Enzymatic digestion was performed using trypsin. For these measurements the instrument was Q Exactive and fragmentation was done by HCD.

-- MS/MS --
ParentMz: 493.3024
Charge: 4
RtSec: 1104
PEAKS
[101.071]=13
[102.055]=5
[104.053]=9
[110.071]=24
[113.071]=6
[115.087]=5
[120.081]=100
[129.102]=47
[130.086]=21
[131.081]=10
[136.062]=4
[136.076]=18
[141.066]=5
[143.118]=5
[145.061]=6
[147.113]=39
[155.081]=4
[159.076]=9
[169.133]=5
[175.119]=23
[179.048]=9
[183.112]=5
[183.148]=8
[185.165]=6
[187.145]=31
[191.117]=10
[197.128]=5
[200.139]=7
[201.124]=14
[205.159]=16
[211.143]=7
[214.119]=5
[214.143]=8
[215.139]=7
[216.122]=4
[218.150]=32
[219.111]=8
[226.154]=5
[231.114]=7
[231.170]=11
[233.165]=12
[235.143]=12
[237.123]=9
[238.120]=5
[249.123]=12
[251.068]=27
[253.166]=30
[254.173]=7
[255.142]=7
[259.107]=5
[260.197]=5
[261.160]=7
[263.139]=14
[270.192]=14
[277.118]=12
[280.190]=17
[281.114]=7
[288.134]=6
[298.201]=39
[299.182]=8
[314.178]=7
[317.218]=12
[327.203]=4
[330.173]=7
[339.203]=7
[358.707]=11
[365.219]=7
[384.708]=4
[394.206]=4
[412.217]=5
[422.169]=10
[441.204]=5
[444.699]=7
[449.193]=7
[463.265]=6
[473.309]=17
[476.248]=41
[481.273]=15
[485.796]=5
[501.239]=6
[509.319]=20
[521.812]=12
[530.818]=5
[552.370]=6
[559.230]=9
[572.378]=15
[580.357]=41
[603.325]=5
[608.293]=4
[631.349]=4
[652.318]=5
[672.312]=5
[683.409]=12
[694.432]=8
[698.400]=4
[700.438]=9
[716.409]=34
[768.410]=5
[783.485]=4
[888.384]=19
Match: RAAPLAPKPGTPLQVGVGLK
Chance of being right: 0.99
Modified residues: none; Chemical formula: C90H156N26O23; Monoisotopic mass: 1969.1837 Da; Mass error: -1.6 ppm; Measured neutral mass: 1969.180 Da; Cleavage: one end was not made by the enzyme; Residues the ladder does not order: R1-A3, P4-L5, P7-T11, P12-L13, G16-V17
Fragment assignments:
- 101.071: imm. Q
- 129.102: y1-H2O
- 130.086: y1-NH3
- 147.113: y1
- 260.197: y2
- 299.182: b3
- 317.218: y3
- 473.309: y5
- 509.319: b5
- 521.812: b11-H2O 2+
- 530.818: b11 2+
- 572.378: y6
- 580.357: b6
- 683.409: y7-NH3
- 700.438: y7